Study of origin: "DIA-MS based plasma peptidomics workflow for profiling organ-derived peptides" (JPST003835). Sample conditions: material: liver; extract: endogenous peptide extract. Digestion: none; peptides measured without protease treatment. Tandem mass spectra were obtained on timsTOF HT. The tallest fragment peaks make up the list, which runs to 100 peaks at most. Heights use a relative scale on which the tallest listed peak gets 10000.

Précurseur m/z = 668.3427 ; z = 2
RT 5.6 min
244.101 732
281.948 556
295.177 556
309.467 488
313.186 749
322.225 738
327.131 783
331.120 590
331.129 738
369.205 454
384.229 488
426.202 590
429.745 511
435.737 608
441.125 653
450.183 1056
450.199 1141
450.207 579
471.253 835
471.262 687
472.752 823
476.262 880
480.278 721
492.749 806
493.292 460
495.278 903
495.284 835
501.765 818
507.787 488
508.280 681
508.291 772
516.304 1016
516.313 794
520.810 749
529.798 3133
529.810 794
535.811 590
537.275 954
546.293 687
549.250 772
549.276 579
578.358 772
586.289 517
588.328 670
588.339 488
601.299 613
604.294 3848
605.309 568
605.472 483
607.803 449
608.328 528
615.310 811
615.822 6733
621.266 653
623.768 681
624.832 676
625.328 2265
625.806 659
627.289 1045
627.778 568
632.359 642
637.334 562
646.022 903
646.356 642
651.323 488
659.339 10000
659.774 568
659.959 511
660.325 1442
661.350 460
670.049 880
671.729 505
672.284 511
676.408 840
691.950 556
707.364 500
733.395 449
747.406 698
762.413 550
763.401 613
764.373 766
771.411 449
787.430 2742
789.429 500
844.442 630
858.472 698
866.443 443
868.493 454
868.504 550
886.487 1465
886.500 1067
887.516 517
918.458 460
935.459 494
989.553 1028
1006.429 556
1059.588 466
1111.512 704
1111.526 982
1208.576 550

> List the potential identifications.
1. KPSASTSKVTAGDS (firm)

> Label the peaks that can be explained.
y5 450.183; y6 +V 549.250; y8 +SK 764.373; y13++ 604.294; b3 +KPS 313.186; b4 +A 384.229; b5 +S 471.253; b7 +TS 659.339; b8 +K 787.430; b9 +V 886.500; b11++ +TA 529.798; b13++ +GD 615.822; y4-H2O 331.129; y7-NH3 660.325; b3-H2O 295.177; b9-H2O 868.493

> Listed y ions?
y5, y6, y8 and y13.

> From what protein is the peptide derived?
Electrogenic aspartate/glutamate antiporter SLC25A13, mitochondrial (Slc25a13, Q9QXX4), residues 663 to 676.

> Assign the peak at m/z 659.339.
The identity of the m/z 659.339 peak is b7: the first 7 residues (KPSASTS), charge 1+.